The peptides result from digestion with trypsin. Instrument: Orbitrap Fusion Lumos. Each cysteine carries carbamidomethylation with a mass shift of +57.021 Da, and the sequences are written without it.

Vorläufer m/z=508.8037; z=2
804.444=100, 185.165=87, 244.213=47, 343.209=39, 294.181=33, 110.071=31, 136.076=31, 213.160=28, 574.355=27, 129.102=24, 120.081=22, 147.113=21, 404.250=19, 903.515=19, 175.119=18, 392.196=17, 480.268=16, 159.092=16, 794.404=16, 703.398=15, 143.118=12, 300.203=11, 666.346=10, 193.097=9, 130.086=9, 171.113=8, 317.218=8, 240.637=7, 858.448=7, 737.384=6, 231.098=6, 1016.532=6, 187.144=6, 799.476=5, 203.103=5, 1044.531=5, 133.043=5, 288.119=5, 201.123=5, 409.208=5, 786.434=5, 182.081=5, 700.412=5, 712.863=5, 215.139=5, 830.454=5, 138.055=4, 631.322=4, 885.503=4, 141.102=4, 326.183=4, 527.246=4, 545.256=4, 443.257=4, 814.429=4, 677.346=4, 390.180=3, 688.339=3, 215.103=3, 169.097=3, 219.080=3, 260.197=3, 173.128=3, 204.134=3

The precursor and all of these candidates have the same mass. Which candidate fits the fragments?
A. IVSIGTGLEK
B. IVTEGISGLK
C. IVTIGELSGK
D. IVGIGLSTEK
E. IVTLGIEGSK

It is B, IVTEGISGLK. Matched ions (b and y): 4 for A, 9 for B, 7 for C, 4 for D and 5 for E.

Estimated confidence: 99%
Fragment matches: 129.102 (y1-H2O), 130.086 (y1-NH3), 143.118 (int GI-CO), 147.113 (y1), 171.113 (int GI), 173.128 (int VT-CO), 185.165 (a2), 201.123 (int VT), 203.103 (int TE-CO), 213.160 (b2), 231.098 (int TE), 260.197 (y2), 288.119 (int TEG), 317.218 (y3), 404.250 (y4), 574.355 (y6), 703.398 (y7), 786.434 (y8-H2O), 804.444 (y8), 885.503 (y9-H2O), 903.515 (y9)